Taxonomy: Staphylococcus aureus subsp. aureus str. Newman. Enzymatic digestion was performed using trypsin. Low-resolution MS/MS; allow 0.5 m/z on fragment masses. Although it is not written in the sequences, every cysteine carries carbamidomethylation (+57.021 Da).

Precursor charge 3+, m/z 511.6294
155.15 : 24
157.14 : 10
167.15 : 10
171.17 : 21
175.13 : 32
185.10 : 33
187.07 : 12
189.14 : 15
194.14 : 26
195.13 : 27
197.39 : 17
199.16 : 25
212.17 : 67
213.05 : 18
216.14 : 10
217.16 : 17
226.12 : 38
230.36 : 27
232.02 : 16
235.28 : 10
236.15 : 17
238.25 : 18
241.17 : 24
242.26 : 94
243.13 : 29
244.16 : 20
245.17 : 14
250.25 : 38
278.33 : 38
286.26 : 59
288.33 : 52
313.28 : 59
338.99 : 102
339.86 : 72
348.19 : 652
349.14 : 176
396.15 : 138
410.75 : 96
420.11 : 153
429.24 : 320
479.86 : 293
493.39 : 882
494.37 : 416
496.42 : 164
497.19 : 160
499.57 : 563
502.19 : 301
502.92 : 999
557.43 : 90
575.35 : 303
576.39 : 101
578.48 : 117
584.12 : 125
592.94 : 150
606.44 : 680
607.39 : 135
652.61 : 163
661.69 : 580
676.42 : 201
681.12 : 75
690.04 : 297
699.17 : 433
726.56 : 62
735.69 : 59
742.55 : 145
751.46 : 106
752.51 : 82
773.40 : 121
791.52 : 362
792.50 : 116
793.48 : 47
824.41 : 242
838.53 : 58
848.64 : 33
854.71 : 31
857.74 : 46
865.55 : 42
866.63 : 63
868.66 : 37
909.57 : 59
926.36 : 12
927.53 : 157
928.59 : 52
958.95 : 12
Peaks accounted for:
* 155.15 = y1
* 212.17 = y2
* 175.13 = y3++
* 575.35 = y5
* 288.33 = y5++
* 676.42 = y6
* 338.99 = y6++
* 791.52 = y7
* 396.15 = y7++
* 927.53 = y8
* 493.39 = b4
* 606.44 = b5
* 742.55 = b6
* 429.24 = b7++
* 479.86 = b8++
* 592.94 = b10++
* 661.69 = b11++
* 690.04 = b12++
* 194.14 = y2-H2O
* 195.13 = y2-NH3
* 557.43 = y5-H2O
* 773.40 = y7-H2O
* 584.12 = b10-H2O++
* 652.61 = b11-H2O++
* 578.48 = a5
* 576.39 = y5 isotope
* 607.39 = b5 isotope
* 792.50 = y7 isotope
* 928.59 = y8 isotope
Sequence: R(+10)VQVIK(+8)DTPEHGK(+8)
Confidence in the match: confident
Precursor error: -1.1 ppm; Share of listed intensity explained: 50%; Taxon: Staphylococcus aureus; Precursor neutral mass: 1531.866 Da; Order not shown by the fragments: R1-V4, P9-E10